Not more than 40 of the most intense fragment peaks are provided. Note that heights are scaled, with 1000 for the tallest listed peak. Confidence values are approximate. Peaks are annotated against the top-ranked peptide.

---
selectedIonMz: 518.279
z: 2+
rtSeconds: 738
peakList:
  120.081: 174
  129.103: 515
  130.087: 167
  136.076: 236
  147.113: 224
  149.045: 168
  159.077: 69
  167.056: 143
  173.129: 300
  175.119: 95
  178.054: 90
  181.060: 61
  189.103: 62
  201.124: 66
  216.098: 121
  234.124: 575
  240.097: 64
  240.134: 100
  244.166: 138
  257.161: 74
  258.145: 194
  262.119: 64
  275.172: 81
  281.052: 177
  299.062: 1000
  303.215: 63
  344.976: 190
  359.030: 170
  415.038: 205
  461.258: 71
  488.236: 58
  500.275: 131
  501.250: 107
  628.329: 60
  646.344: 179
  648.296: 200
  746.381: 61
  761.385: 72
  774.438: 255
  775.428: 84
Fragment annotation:
| m/z | ion |
|---|---|
| 147.113 | y1 |
| 275.172 | y2 |
| 646.344 | y5 |
| 774.438 | y6 |
| 461.258 | y7++ |
| 262.119 | b2 |
| 648.296 | b5 |
| 761.385 | b6 |
| 129.103 | y1-H2O |
| 130.087 | y1-NH3 |
| 257.161 | y2-H2O |
| 258.145 | y2-NH3 |
| 500.275 | y4-NH3 |
| 628.329 | y5-H2O |
| 501.250 | b4-H2O |
| 234.124 | a2 |
| 120.081 | imm F |
Peptide: [Carbamidomethyl]-GFKEEIQK
Probability: 85%
Also possible: other, probability 15%
Formula: C46H74N12O15; Share of listed intensity explained: 46%; From protein: Bcl-2-associated transcription factor 1 (Bclaf1, Q8K019); Position in protein: 672-679; Organism: Mus musculus; Precursor neutral mass: 1034.543 Da

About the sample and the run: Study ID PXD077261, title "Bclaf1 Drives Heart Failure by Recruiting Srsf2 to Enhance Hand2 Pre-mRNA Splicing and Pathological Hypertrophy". This sample is of Mus musculus origin. The study examines how Bclaf1 drives pathological cardiac hypertrophy and heart failure with reduced ejection fraction in mice, acting with the splicing factor Srsf2 on Hand2 pre-mRNA splicing. The two mass spectrometry runs are in-gel digests of stained protein bands, likely from a pull-down used to identify Bclaf1 interaction partners. Experimental condition: extract: gel band, in-gel tryptic digest. Proteolytic enzyme: trypsin. MS/MS on Q Exactive, fragmentation by HCD.